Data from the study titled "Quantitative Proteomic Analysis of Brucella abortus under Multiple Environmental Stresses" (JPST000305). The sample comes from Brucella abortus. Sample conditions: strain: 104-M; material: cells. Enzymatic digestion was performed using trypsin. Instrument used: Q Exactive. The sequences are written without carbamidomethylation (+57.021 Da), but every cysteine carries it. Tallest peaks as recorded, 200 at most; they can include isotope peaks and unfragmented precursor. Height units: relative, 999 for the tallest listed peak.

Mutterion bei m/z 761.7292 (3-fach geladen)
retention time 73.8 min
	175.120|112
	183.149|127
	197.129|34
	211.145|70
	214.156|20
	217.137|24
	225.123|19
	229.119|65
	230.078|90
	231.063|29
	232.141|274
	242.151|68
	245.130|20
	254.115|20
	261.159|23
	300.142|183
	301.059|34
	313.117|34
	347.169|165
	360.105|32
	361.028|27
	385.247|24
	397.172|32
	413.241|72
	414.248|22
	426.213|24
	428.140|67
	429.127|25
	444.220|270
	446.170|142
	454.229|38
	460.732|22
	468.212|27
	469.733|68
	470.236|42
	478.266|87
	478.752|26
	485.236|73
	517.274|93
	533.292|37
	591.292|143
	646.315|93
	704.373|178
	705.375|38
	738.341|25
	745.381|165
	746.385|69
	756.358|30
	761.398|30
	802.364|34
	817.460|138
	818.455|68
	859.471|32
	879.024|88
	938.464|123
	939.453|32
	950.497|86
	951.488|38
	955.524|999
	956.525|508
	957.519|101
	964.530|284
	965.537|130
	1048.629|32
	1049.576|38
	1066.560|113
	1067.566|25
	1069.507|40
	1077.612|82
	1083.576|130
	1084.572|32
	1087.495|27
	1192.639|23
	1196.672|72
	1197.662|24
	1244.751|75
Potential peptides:
1. QLDGAPSSISMLQPIVEAVGDR (confidence 0.99)
Mods: none
Calculated monoisotopic mass: 2282.1576 Da
Intensity explained: 54%
Species: Brucella abortus
Precursor neutral mass: 2282.166 Da
Fragment annotation:
y1	175.120
internal PI-CO	183.149
internal PI	211.145
a2	214.156
b2-NH3	225.123
internal LD	229.119
b2	242.151
y3	347.169
b4-NH3	397.172
internal IVEA	413.241
internal IVEA 13C	414.248
b5-NH3	468.212
y9++	478.266
b5	485.236
y5	517.274
y10-H2O++	533.292
y6	646.315
b8-H2O	738.341
y7	745.381
y7 13C	746.385
b8	756.358
b10-H2O	938.464
b10-NH3	939.453
y9	955.524
y9 13C	956.525
y9 13C2	957.519
y10-NH3	1066.560
y10-NH3 13C	1067.566
b11-H2O	1069.507
y10	1083.576
y10 13C	1084.572
b11	1087.495
y11	1196.672